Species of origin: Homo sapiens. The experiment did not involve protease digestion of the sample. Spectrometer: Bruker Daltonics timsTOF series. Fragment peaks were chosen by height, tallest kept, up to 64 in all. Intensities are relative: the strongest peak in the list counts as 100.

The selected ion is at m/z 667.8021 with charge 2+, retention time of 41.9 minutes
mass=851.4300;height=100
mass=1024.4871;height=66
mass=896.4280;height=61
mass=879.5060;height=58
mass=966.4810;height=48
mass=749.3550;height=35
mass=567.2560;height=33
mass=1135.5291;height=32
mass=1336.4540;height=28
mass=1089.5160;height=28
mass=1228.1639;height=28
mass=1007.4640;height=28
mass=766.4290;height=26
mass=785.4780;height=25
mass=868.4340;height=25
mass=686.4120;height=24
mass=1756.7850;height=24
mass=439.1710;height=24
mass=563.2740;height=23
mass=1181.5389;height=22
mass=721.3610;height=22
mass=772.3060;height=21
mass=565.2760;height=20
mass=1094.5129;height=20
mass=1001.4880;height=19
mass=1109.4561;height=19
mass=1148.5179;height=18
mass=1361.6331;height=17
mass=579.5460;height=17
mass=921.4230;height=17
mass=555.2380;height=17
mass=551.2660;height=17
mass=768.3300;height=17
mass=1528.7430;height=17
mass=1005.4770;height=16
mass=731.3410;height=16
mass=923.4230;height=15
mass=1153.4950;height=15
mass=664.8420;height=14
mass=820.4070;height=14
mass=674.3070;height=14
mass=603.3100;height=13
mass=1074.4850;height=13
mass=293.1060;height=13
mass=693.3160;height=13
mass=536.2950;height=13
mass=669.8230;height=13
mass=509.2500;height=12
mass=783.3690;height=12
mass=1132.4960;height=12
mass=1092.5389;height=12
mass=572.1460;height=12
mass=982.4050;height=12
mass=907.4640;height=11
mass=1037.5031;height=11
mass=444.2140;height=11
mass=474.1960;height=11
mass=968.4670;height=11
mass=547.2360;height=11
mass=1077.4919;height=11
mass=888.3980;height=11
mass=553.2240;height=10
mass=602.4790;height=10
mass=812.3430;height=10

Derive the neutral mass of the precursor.
The calculation (m/z − 1.00728) × 2 returns 1333.590 Da.

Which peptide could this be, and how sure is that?
GEFKTWFQEY - 0.99

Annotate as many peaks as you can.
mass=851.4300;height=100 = ?
mass=1024.4871;height=66 = b(8)
mass=896.4280;height=61 = b(7)
mass=879.5060;height=58 = ?
mass=966.4810;height=48 = ?
mass=749.3550;height=35 = b(6)
mass=567.2560;height=33 = ?
mass=1135.5291;height=32 = b(9)-H2O
mass=1336.4540;height=28 = ?
mass=1089.5160;height=28 = ?
mass=1228.1639;height=28 = ?
mass=1007.4640;height=28 = b(8)-NH3
mass=766.4290;height=26 = ?
mass=785.4780;height=25 = ?
mass=868.4340;height=25 = a(7)
mass=686.4120;height=24 = ?
mass=1756.7850;height=24 = ?
mass=439.1710;height=24 = y(3)
mass=563.2740;height=23 = b(5)
mass=1181.5389;height=22 = ?
mass=721.3610;height=22 = a(6)
mass=772.3060;height=21 = y(5)
mass=565.2760;height=20 = ?
mass=1094.5129;height=20 = ?
mass=1001.4880;height=19 = y(7)
mass=1109.4561;height=19 = ?
mass=1148.5179;height=18 = y(8)
mass=1361.6331;height=17 = ?
mass=579.5460;height=17 = ?
mass=921.4230;height=17 = ?
mass=555.2380;height=17 = ?
mass=551.2660;height=17 = ?
mass=768.3300;height=17 = ?
mass=1528.7430;height=17 = ?
mass=1005.4770;height=16 = ?
mass=731.3410;height=16 = b(6)-H2O
mass=923.4230;height=15 = ?
mass=1153.4950;height=15 = b(9)
mass=664.8420;height=14 = ?
mass=820.4070;height=14 = ?
mass=674.3070;height=14 = ?
mass=603.3100;height=13 = ?
mass=1074.4850;height=13 = ?
mass=293.1060;height=13 = y(2)-H2O
mass=693.3160;height=13 = ?
mass=536.2950;height=13 = ?
mass=669.8230;height=13 = ?
mass=509.2500;height=12 = ?
mass=783.3690;height=12 = ?
mass=1132.4960;height=12 = ?
mass=1092.5389;height=12 = ?
mass=572.1460;height=12 = ?
mass=982.4050;height=12 = ?
mass=907.4640;height=11 = ?
mass=1037.5031;height=11 = ?
mass=444.2140;height=11 = b(4)-H2O
mass=474.1960;height=11 = ?
mass=968.4670;height=11 = ?
mass=547.2360;height=11 = ?
mass=1077.4919;height=11 = ?
mass=888.3980;height=11 = ?
mass=553.2240;height=10 = ?
mass=602.4790;height=10 = ?
mass=812.3430;height=10 = ?

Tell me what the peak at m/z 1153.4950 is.
For m/z 1153.4950, the assignment is b(9): the first 9 residues (GEFKTWFQE), charge 1+.

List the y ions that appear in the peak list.
y3, y5, y7 and y8.

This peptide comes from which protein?
Nuclear pore complex protein Nup93 (NUP93, Q8N1F7), residues 346 to 355.

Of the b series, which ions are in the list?
b5, b6, b7, b8 and b9.